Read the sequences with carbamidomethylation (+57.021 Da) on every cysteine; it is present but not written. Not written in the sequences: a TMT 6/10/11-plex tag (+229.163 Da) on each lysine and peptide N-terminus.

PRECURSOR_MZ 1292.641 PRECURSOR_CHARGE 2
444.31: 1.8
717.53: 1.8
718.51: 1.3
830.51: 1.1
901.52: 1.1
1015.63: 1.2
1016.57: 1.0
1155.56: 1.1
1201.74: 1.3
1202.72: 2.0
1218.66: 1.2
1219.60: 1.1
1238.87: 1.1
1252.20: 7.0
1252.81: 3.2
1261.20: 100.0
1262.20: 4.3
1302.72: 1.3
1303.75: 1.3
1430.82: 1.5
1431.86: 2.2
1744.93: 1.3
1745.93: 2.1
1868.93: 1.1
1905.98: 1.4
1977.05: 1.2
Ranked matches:
1) TMM(+15.99)ACGGSIQTSVNALSADVLGR	toss-up
2) TM(+15.99)MACGGSIQTSVNALSADVLGR	toss-up
Localization is not certain.
Ions assigned under the best match: 830.51 (y8); 901.52 (y9); 1015.63 (y10)

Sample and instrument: Biological source: Homo sapiens. The sample: run type: fraction series; strain: Jurkat; material: cells; health: T-cell acute lymphoblastic leukemia cell line; time: 4 hours; tmt channels: vehicle (DMSO) x3, ALV1 1 µM, ALV2 1 µM; fraction: 16. Enzyme: trypsin. Fragmentation: CID; instrument: Orbitrap Fusion Lumos. Fragment m/z values are accurate only to about 0.5.